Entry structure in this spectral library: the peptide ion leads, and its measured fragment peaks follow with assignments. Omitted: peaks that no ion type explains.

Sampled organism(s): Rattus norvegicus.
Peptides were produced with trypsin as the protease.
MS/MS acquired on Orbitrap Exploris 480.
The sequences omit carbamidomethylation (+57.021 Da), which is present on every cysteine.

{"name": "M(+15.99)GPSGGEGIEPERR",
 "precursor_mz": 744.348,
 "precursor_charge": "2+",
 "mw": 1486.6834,
 "peak_list": [[175.12, 890, "y1"], [205.06, 132, "b2"], [242.11, 351, "internal-GPS"], [331.22, 589, "y2"], [382.17, 120, "b5-CH4SO"], [428.74, 178, "y7++"], [550.28, 126, "y10++"], [557.32, 676, "y4"], [568.24, 137, "b7-CH4SO"], [633.81, 412, "y12-NH3++"], [642.32, 529, "y12++"], [662.32, 133, "y13-NH3++"], [669.33, 363, "y5-NH3"], [670.83, 529, "y13++"], [712.35, 9999, "p-CH4SO++"], [735.34, 512, "p-H2O++"], [856.47, 233, "y7"], [867.38, 174, "b10-CH4SO"], [931.39, 152, "b10"], [1082.52, 212, "y10-NH3"], [1093.48, 115, "b12-CH4SO"], [1169.55, 108, "y11-NH3"]]}
Match confidence: almost certain, 99%

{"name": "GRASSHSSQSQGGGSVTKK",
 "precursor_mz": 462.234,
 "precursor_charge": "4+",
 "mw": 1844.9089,
 "peak_list": [[129.10, 9999, "y1-H2O"], [147.11, 2950, "y1"], [159.11, 548, "y4+++"], [238.16, 556, "y4++"], [275.21, 1374, "y2"], [281.68, 1240, "y5++"], [333.16, 1081, "b7-H2O++"], [367.21, 1054, "y8++"], [376.26, 2914, "y3"], [385.68, 1748, "b8++"], [390.85, 591, "b12+++"], [422.73, 668, "y9-NH3++"], [459.23, 732, "b5"], [475.32, 1909, "y4"], [562.35, 1369, "y5"], [568.29, 2914, "a6"], [577.25, 808, "b12-NH3++"], [596.29, 2191, "b6"], [605.76, 850, "b13-NH3++"], [619.38, 2091, "y6"], [676.40, 3691, "y7"], [683.32, 1328, "b7"], [733.42, 4675, "y8"], [752.34, 1718, "b8-H2O"], [844.45, 663, "y9-NH3"], [870.42, 1225, "a9"], [898.41, 4194, "b9"], [985.45, 4196, "b10"], [1095.50, 532, "b11-H2O"], [1267.54, 542, "b14-NH3"]]}
Match confidence: almost certain, 99%

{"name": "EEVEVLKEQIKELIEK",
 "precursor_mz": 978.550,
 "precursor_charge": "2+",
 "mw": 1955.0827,
 "peak_list": [[129.10, 9999, "y1-H2O"], [147.11, 2964, "y1"], [229.12, 2859, "internal-EV"], [243.13, 907, "internal-EL"], [258.14, 2815, "y2-H2O"], [259.09, 5162, "b2"], [276.16, 2583, "y2"], [328.19, 988, "internal-VEV"], [358.16, 3188, "b3"], [389.24, 1728, "y3"], [487.20, 4661, "b4"], [502.33, 1788, "y4"], [558.28, 1129, "a5"], [586.27, 2449, "b5"], [631.37, 1746, "y5"], [699.36, 1201, "b6"], [735.46, 1358, "y12++"], [759.46, 1934, "y6"], [799.98, 1594, "y13++"], [849.51, 1292, "y14++"], [956.50, 1337, "b8"], [969.55, 3448, "p-H2O++"], [982.59, 2282, "y8-H2O"], [1000.61, 1221, "y8"], [1084.56, 1219, "b9"], [1111.65, 1381, "y9-H2O"], [1129.65, 3416, "y9"], [1197.65, 1343, "b10"], [1257.74, 4111, "y10"], [1370.83, 3446, "y11"], [1469.91, 1122, "y12"]]}
Match confidence: almost certain, 99%

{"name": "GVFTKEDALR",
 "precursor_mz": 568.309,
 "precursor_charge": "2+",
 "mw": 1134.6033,
 "peak_list": [[120.08, 9624, "imm F"], [129.10, 9999, "a2"], [157.10, 1862, "b2"], [175.12, 3300, "y1"], [221.13, 1296, "internal-FT-CO"], [230.15, 936, "internal-TK"], [249.12, 1140, "internal-FT"], [288.20, 393, "y2"], [304.17, 1060, "b3"], [359.24, 2419, "y3"], [366.21, 1551, "y6++"], [405.21, 409, "b4"], [407.72, 361, "y7-H2O++"], [416.73, 1967, "y7++"], [474.27, 1807, "y4"], [481.26, 717, "b9++"], [490.26, 3413, "y8++"], [559.30, 472, "p-H2O++"], [603.31, 5121, "y5"], [731.40, 5018, "y6"], [832.45, 5828, "y7"], [979.52, 3355, "y8"]]}
Match confidence: almost certain, 99%